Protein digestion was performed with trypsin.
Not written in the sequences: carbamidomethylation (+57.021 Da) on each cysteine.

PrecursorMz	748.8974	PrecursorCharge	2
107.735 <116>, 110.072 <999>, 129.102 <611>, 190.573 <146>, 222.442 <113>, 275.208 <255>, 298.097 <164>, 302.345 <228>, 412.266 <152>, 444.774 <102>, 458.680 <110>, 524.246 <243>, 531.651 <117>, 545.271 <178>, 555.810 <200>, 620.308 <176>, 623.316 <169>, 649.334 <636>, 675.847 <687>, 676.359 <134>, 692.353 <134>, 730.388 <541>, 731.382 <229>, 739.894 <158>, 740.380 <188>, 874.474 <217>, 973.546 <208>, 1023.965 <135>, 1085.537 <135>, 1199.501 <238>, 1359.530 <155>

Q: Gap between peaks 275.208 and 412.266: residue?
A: The two peaks differ by 137.058; this matches histidine (H), residue mass 137.059.

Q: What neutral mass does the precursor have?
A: 1495.780 Da, calculated as (m/z − 1.00728) × 2.

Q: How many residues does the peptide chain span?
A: The peptide has 13 residues.

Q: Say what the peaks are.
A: y2 275.21, y3 412.27, y7 874.47, y8 973.55, y9^2 555.81, y12^2 692.35, b5 524.25, b6 623.32, b10 1085.54, b12^2 675.85, y1-H2O 129.10, precursor-H2O^2 739.89, precursor-NH3^2 740.38, imm. H 110.07

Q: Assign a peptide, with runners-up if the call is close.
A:
#1 ISGEHVEVYAHKK | 99%